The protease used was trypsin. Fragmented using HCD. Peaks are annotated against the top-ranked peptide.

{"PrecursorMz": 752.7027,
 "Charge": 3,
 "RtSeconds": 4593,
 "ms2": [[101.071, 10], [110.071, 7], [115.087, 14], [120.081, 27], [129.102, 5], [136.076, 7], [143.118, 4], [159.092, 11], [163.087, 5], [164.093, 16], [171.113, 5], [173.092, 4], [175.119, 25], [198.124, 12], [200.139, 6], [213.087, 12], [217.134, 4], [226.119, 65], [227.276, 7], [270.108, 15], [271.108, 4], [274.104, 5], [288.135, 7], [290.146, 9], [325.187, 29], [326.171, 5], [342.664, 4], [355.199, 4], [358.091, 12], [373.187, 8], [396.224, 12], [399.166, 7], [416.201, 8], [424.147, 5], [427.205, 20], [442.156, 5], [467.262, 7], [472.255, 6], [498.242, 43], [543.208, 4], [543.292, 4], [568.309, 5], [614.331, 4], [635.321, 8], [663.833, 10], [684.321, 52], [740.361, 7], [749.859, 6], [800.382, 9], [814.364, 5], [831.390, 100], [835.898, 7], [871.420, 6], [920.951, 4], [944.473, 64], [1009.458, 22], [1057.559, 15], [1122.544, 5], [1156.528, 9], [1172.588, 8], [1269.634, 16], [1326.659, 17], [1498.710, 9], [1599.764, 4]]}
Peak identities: 831.390: y6 | 226.119: int. PQ | 944.473: y7 | 684.321: y5 | 498.242: y4 | 325.187: int. PQV | 120.081: F immonium | 175.119: y1 | 427.205: y3 | 1326.659: y11 | 1269.634: y10 | 1057.559: y8 | 270.108: int. DGP | 396.224: int. PQVA | 198.124: int. PQ-CO | 213.087: int. PD | 159.092: W immonium | 663.833: y11++ | 101.071: Q immonium | 1498.710: y13 | 800.382: y14++ | 290.146: y2 | 1172.588: y9 | 635.321: y10++ | 835.898: y15++ | 467.262: int. PQVAA | 399.166: b3-NH3 | 110.071: H immonium | 288.135: b2 | 871.420: y16++ | 749.859: y13++ | 163.087: a1 | 171.113: int. VA | 568.309: int. PQVAAT | 814.364: y6-NH3 | 274.104: int. TGD | 326.171: int. PDI | 1599.764: y14 | 173.092: int. AT | 920.951: y17++ | 143.118: int. VA-CO | 342.664: y5++
Interpretation: [Carbamyl]-FPQVAATGDGPDIIFWAHDR (70%); alternatively other (30%)
Observed mass: 2255.086 Da